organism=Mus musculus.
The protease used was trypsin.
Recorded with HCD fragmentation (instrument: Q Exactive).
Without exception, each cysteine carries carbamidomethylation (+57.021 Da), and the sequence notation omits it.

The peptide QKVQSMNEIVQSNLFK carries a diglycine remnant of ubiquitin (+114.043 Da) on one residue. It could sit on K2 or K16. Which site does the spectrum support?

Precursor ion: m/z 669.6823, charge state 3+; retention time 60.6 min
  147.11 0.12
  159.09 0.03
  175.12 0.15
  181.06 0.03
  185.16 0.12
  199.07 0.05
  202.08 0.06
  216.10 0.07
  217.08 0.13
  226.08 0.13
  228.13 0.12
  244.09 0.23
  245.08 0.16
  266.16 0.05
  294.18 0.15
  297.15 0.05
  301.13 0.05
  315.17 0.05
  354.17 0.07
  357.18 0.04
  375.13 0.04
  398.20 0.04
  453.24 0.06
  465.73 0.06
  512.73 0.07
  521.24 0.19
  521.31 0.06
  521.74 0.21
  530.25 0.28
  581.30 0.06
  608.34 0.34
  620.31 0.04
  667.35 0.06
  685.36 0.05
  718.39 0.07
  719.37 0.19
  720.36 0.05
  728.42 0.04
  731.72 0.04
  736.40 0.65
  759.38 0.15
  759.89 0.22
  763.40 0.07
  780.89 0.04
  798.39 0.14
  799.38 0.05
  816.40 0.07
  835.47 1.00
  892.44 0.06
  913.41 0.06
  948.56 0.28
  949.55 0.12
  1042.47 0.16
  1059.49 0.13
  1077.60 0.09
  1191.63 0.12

The modification is assigned to K2: QK[GG]VQSMNEIVQSNLFK. K2 fits y5 at 608.34, y6 at 736.40 and y7 at 835.47; the alternative, K16, fails to.

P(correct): 99%
Peaks accounted for:
y1: 147.11
y2: 294.18
y4: 521.31
y5: 608.34
y6: 736.40
y7: 835.47
y8: 948.56
y9: 1077.60
y10: 1191.63
b5: 685.36
b6: 816.40
b7++: 465.73
b8: 1059.49
b8++: 530.25
y6-H2O: 718.39
y6-NH3: 719.37
b2-NH3: 354.17
b3-NH3: 453.24
b4-NH3: 581.30
b5-H2O: 667.35
b6-H2O: 798.39
b6-NH3: 799.38
b7-NH3: 913.41
b8-NH3: 1042.47
b8-H2O++: 521.24
b8-NH3++: 521.74
int. SN: 202.08
int. QS: 216.10
int. NE-H2O: 226.08
int. VQ: 228.13
int. NE: 244.09
int. VQS-H2O: 297.15
int. VQS: 315.17
int. NEI: 357.18
int. MNE: 375.13